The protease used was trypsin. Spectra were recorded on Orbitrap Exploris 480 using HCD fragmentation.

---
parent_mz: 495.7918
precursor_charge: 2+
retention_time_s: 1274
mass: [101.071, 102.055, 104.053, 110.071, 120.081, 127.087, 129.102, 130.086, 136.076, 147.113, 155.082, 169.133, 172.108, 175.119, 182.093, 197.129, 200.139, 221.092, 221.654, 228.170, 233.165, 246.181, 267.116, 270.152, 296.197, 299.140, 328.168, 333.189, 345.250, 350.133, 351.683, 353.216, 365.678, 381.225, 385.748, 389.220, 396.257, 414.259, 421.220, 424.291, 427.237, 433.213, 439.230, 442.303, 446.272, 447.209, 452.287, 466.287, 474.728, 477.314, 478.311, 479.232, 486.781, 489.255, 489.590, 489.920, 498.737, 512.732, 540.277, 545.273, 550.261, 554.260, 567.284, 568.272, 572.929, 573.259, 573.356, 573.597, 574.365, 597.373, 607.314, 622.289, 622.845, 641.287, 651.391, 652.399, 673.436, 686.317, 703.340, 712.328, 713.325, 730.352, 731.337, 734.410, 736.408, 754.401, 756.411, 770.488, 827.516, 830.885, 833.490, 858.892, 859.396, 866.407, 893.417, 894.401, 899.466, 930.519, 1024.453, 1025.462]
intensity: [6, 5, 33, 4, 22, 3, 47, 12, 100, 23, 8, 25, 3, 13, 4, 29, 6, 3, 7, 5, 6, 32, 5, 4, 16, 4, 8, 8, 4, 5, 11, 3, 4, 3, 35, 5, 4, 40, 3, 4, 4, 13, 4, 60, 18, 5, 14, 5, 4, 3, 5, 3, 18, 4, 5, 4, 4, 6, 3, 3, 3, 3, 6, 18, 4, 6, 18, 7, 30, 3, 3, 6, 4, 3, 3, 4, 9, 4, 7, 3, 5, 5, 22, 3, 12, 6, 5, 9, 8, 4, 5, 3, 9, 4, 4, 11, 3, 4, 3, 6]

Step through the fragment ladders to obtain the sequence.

For precursor m/z 495.7918 and charge 2+: neutral mass 989.569 Da.

Starting from water plus a proton (19.018), the y series reads from the C-terminus:
y1 175.119: +156.101 = R
y3 333.189: +158.070 = a gap consistent with A + S, or G + T
y4 446.272: +113.083 = L/I
y5 574.365: +128.093 = K
y6 673.436: +99.071 = V
y7 770.488: +97.052 = P
y8 827.516: +57.028 = G
Beyond the last y ion, up to the whole peptide (MH+): 163.06 = Y

So far the sequence reads YGPVKL<158.070>R, with masses in place of the unread parts. Mass does not tell L from I, so L stands for either.

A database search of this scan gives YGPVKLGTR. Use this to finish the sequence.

The gap of 158.070 is GT, calculated 158.069.
The whole peptide comes to 989.566 Da, against 989.569 measured.

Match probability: 99%
Peak identities:
175.119: y1
333.189: y3
446.272: y4
574.365: y5
673.436: y6
770.488: y7
385.748: y7²⁺
827.516: y8
414.259: y8²⁺
221.092: b2
486.781: parent-H2O²⁺
136.076: imm. Y